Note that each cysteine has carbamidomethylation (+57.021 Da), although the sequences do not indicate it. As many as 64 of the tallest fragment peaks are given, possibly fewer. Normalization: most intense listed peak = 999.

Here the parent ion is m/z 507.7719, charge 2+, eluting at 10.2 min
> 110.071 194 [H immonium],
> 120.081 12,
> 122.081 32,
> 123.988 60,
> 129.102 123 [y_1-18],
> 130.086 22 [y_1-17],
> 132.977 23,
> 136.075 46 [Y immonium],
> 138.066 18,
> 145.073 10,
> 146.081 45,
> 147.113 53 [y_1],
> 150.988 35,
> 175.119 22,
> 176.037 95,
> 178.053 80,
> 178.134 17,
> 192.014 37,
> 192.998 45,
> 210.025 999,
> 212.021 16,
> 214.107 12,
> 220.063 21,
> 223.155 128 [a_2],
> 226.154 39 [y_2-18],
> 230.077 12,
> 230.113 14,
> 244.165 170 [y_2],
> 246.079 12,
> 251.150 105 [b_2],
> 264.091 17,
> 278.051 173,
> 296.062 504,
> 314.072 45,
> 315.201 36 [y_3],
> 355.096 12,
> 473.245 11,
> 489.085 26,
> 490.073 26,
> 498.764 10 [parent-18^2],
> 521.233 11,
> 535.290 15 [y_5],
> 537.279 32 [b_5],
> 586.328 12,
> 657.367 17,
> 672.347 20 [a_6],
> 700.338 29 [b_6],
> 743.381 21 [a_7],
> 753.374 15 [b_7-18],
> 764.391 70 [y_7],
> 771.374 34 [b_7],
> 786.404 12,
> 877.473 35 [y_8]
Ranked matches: {"HLTQGYAPK": 0.99}
Mods: none
Molecular formula: C46H71N13O13
Monoisotopic mass: 1013.5294 Da
Matched intensity: 33%
Bond coverage: 7 of 8
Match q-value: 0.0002
Neutral mass: 1013.529 Da

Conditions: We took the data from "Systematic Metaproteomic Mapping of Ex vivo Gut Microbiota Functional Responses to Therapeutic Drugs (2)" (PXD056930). Ex vivo fecal microbiota cultured with drugs; proteins trypsin-digested; label-free nanoLC-MS/MS on C18 tip column, 1 h gradient, Orbitrap Exploris 480, DDA top-15 HCD. Sample conditions: organism: human gut metagenome; material: feces (ex vivo cultured gut microbiota). The protease here was trypsin. MS instrument: Orbitrap Exploris 480 | fragmentation: HCD.